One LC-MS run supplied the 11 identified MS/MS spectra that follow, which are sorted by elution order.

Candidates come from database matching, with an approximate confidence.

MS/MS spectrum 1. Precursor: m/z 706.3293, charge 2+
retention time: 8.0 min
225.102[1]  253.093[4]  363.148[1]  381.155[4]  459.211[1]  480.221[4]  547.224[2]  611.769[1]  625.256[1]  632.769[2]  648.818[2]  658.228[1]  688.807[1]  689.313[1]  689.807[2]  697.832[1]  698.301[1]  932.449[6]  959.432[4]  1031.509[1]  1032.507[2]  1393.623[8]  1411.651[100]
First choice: DHQVGDLESQQR (probable)
Formula: C56H90N20O23
Matched intensity: 82%
Taxon: Saccharomyces cerevisiae
Order not shown by the fragments: G5-R12
Identified fragments:
1411.65  prec
932.45  y8
480.22  b4
381.16  b3
253.09  b2
648.82  y11^2+
697.83  prec-NH3^2+
1031.51  y9
225.10  a2
363.15  b3-H2O

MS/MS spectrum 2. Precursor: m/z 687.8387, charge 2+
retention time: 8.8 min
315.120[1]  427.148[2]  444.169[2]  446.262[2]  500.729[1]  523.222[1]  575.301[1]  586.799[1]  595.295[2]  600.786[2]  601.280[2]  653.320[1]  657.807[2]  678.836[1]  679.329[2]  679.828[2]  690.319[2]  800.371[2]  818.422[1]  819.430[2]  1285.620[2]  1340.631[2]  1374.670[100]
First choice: ANEELKDEDIAK (probable)
Formula: C57H95N15O24
Matched intensity: 89%
Taxon: Saccharomyces cerevisiae
Order not shown by the fragments: A1-N2, D9-K12
Identified fragments:
1374.67  prec
800.37  b7
679.83  prec-NH3^2+ iso1
427.15  b4-NH3
444.17  b4
679.33  prec-NH3^2+
446.26  y4
595.30  y10^2+
1285.62  y11-H2O
690.32  y6
678.84  prec-H2O^2+
818.42  y7
575.30  y5

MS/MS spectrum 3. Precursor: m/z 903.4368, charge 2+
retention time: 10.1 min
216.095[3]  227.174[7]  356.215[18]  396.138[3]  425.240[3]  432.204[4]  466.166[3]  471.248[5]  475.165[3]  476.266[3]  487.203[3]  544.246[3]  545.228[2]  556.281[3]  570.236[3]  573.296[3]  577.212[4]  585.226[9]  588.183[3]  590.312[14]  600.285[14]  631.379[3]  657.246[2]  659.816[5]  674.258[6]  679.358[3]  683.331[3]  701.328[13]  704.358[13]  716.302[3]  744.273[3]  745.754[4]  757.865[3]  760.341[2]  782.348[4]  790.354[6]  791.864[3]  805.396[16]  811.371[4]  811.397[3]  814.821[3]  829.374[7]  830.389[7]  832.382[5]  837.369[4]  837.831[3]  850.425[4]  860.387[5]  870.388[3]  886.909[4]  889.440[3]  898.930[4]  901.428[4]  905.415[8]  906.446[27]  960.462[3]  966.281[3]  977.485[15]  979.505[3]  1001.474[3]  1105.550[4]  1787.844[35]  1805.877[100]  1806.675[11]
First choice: LIEDETQATTNNTVEK (confident)
Formula: C74H124N20O32
Matched intensity: 59%
Taxon: Saccharomyces cerevisiae
Order not shown by the fragments: T13-K16
Identified fragments:
1805.88  prec
906.45  y8
356.22  b3
805.40  y7
977.49  y9
600.29  b5
590.31  y5
701.33  b6
704.36  y6
227.17  b2
790.35  y14^2+
471.25  b4
659.82  y12-NH3^2+
811.37  b7-H2O
1105.55  y10
487.20  IEDE internal
1001.47  b9
476.27  y4
960.46  y9-NH3
683.33  b6-H2O
573.30  y5-NH3
475.17  EDET internal

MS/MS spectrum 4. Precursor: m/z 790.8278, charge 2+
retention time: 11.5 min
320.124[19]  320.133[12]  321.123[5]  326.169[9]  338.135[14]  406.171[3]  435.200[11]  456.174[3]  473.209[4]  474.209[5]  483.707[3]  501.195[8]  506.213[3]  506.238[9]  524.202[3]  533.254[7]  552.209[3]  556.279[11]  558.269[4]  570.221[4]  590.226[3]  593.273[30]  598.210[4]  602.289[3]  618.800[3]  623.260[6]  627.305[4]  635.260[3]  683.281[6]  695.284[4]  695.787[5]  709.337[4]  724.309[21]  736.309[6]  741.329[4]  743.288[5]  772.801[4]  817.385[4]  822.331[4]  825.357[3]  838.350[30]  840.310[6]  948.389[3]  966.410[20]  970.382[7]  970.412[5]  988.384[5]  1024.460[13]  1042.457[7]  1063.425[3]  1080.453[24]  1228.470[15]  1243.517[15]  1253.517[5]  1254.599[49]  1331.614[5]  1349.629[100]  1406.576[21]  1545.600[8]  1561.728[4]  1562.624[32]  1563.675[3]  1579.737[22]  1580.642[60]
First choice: SSYYNQNMSAEMR (confident)
Formula: C64H97N19O24S2
Matched intensity: 45%
Taxon: Saccharomyces cerevisiae
Order not shown by the fragments: E11-R13
Identified fragments:
1580.64  prec
593.27  y5
838.35  y7
1080.45  y9
1406.58  y11
724.31  y6
966.41  y8
320.12  b3-H2O
1243.52  y10
338.14  b3
435.20  y3
506.24  y4
501.20  b4
970.38  b8-H2O
840.31  b7-NH3
743.29  b6
695.79  y11-NH3^2+ iso1
988.38  b8
598.21  b5-NH3
695.28  y11-NH3^2+
483.71  y8^2+
948.39  y8-H2O
406.17  YNQ internal
1063.43  y9-NH3

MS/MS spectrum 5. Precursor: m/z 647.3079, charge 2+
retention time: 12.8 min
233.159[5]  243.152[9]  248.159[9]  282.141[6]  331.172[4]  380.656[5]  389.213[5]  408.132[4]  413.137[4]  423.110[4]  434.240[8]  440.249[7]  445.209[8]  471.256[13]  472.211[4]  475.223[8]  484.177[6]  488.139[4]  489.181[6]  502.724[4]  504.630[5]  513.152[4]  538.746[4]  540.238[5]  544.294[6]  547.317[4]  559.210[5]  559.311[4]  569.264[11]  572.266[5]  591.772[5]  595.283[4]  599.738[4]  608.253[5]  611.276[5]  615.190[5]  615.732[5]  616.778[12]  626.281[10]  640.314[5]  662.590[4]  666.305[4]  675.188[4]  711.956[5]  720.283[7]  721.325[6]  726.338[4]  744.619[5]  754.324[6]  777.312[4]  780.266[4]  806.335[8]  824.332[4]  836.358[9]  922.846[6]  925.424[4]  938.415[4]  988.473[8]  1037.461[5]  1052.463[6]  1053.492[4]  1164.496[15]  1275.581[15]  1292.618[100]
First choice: LQNDEM[Oxidation]IWTK (probable)
Formula: C56H88N14O19S
Matched intensity: 7%
Taxon: Saccharomyces cerevisiae
Order not shown by the fragments: L1-Q2, D4-M6, T9-K10
Identified fragments:
248.16  y2
434.24  y3
1052.46  y8
547.32  y4
938.42  y7

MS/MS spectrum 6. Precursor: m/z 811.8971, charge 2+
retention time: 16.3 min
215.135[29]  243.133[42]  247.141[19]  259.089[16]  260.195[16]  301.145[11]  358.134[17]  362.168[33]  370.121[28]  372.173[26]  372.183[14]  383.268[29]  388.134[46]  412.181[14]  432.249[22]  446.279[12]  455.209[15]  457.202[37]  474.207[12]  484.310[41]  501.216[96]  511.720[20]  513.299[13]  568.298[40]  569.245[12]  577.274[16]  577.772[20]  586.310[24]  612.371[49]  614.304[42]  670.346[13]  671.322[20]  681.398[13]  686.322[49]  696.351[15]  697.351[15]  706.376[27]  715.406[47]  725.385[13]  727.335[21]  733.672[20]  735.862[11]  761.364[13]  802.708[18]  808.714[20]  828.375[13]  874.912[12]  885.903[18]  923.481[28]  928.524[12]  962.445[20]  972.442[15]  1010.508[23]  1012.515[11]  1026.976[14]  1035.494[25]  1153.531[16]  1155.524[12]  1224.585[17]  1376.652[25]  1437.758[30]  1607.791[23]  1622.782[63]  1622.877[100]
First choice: VFDMDSNVAGAAGQIK (probable)
Formula: C69H111N19O24S
Matched intensity: 13%
Taxon: Saccharomyces cerevisiae
Order not shown by the fragments: V1-F2, M4-S6, N7-V8, A9-Q14, I15-K16
Identified fragments:
1622.78  prec
715.41  y8
362.17  b3
1376.65  y14
247.14  b2
260.20  y2
928.52  y10

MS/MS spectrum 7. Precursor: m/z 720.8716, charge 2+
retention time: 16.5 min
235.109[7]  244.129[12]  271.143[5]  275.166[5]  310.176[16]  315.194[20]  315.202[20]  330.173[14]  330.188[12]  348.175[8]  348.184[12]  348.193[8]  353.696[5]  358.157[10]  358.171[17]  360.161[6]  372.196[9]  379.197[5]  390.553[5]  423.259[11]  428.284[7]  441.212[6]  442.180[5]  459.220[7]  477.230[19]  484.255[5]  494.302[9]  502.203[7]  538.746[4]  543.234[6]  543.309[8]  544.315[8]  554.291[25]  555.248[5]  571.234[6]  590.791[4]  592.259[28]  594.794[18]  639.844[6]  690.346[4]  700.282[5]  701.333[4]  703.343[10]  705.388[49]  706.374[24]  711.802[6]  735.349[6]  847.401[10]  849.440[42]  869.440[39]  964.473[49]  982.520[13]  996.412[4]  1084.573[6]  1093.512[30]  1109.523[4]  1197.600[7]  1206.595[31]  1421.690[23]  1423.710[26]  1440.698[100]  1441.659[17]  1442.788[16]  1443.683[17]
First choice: SGVNTLYYDIPAK (confident)
Formula: C66H101N15O21
Matched intensity: 22%
Taxon: Saccharomyces cerevisiae
Order not shown by the fragments: S1-V3, P11-K13
Identified fragments:
869.44  y7
554.29  b6-H2O
706.37  y6
315.20  y3
358.17  b4
982.52  y8
244.13  b3
543.31  y5
428.28  y4
459.22  b5
1197.60  y10
639.84  y11-H2O^2+
441.21  b5-H2O
353.70  y6^2+
1109.52  b10-NH3
996.41  b9-NH3
590.79  y10-NH3^2+
Another precursor seems to contribute: FSLEDGSPNALYK (2+), giving b2 235.11, y2 310.18, b3 348.19, y3 423.26, b4 477.23, b5 592.26, y6 705.39, y8 849.44, y9 964.47, y10 1093.51, y11 1206.60

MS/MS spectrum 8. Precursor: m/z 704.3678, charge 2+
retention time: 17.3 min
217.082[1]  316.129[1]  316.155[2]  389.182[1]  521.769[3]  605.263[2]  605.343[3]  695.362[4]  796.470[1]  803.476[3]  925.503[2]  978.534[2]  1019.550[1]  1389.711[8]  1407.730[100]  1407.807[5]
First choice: KMESEVVSMVLR (probable)
Formula: C59H106N16O19S2
Matched intensity: 82%
Taxon: Saccharomyces cerevisiae
Order not shown by the fragments: K1-E3, S4-E5, S8-R12
Identified fragments:
1407.73  prec
695.36  prec-H2O^2+
605.34  y5
803.48  y7
605.26  b5
1019.55  y9
389.18  b3

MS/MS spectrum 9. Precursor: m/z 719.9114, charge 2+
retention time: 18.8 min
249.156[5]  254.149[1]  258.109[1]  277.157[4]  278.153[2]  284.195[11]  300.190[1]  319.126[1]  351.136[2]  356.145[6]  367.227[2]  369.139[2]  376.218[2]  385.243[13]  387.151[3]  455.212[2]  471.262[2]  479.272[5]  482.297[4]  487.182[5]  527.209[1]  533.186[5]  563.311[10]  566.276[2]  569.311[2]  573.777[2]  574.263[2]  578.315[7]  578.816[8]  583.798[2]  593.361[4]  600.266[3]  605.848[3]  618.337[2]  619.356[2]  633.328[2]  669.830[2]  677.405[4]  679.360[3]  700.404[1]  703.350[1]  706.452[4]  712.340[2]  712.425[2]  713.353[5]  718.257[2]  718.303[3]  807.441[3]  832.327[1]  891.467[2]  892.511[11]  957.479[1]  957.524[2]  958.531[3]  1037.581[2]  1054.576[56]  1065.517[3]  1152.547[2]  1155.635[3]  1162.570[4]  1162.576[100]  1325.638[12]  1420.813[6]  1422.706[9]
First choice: AIVTPPLEEITQK (probable)
Formula: C65H111N15O21
Matched intensity: 29%
Taxon: Saccharomyces cerevisiae
Order not shown by the fragments: A1-V3, P6-I10, T11-K13
Identified fragments:
1054.58  y9
385.24  b4
284.20  b3
578.82  y10^2+ iso1
578.32  y10^2+
482.30  b5
679.36  PPLEEI internal
569.31  y10-H2O^2+
957.52  y8
376.22  y3

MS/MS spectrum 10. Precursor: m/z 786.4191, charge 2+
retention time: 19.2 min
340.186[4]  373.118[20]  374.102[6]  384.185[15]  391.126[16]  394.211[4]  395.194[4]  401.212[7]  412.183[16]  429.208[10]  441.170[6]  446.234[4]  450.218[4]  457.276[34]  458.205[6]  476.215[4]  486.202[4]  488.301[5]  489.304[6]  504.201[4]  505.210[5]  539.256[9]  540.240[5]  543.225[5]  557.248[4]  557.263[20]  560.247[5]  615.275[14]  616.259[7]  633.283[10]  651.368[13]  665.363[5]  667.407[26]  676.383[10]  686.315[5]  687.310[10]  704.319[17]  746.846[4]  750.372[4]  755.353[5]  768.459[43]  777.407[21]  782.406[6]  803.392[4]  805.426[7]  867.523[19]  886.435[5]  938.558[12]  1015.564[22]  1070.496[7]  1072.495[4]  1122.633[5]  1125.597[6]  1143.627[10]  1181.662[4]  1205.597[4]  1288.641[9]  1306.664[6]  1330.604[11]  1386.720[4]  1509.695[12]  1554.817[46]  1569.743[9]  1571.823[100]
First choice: QGSGVQPIELLTDSK (probable)
Formula: C67H114N18O25
Matched intensity: 35%
Taxon: Saccharomyces cerevisiae
Order not shown by the fragments: Q1-V5, P7-I8, T12-K15
Identified fragments:
1571.82  prec
1015.56  y9
777.41  prec-H2O^2+
557.26  b6
412.18  b5-NH3
676.38  y6
429.21  b5
1143.63  y10
539.26  b6-H2O
805.43  y7
401.21  a5
1125.60  y10-H2O
540.24  b6-NH3
394.21  y7-H2O^2+
450.22  y4
340.19  PIE internal
750.37  b8-NH3

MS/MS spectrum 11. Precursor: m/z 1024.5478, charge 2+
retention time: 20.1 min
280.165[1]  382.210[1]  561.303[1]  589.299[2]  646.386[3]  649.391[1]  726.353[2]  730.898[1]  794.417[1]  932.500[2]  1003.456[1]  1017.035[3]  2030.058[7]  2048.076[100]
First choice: SPIYQHFSETLVGVTTIR (probable)
Formula: C93H146N24O28
Matched intensity: 88%
Taxon: Saccharomyces cerevisiae
Order not shown by the fragments: S1-P2, I3-Y4, F7-V12, G13-R18
Identified fragments:
2048.08  prec
646.39  y6
726.35  b6
932.50  y16^2+
589.30  b5
280.17  b3-H2O
794.42  y14^2+
561.30  a5

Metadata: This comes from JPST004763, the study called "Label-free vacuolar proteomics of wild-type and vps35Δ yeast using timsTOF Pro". This one is from Saccharomyces cerevisiae. Vacuoles were isolated from wild-type and vps35 deletion Saccharomyces cerevisiae grown to stationary phase and analysed by label-free proteomics. The aim was to identify retromer cargoes that accumulate in vacuoles when the retromer subunit Vps35 is missing. Isolated vacuoles digested with the iST kit; label-free DDA-PASEF on a timsTOF Pro; searched against UniProt yeast with PEAKS Studio X at 1% FDR. Sample details: strain: BY4741; material: isolated vacuoles; genotype: vps35 deletion; time: stationary phase. The sample was digested using trypsin. Instrument: timsTOF Pro.